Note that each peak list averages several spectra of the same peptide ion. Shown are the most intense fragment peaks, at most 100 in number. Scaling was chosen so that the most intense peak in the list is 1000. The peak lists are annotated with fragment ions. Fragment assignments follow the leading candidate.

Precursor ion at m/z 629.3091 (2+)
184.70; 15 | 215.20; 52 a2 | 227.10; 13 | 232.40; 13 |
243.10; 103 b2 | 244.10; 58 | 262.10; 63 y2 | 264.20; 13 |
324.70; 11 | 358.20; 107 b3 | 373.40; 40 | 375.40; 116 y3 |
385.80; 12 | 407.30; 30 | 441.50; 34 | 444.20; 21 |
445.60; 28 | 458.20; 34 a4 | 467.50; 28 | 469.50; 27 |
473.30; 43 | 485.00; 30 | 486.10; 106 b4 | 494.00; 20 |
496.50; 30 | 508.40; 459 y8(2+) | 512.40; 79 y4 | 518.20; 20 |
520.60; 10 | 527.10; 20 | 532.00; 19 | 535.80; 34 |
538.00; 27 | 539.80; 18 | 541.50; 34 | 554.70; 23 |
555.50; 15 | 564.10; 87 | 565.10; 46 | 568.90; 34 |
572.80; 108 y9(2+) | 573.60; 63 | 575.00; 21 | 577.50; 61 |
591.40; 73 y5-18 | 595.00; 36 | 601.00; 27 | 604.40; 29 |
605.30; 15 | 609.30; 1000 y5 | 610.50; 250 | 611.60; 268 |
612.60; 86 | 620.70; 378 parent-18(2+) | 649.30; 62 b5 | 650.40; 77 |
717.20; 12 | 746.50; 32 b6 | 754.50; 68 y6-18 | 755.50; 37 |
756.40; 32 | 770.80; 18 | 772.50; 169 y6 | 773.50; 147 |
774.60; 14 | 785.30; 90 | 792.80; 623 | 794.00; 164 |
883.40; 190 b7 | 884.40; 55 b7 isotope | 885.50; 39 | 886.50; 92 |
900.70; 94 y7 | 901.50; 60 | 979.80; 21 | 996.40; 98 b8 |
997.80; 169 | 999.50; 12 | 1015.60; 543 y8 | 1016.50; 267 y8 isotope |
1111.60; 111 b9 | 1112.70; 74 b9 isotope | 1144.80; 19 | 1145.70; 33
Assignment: LEDQYPHLDK 99%
PTMs: none
Molecular formula: C56H84N14O19
Theoretical neutral mass: 1256.6037 Da
Protein's organism: Escherichia coli
Residues the ladder does not order: none

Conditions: Origin (species): Escherichia coli. Tandem mass spectra were obtained by CID. Fragment m/z values are accurate only to about 0.5.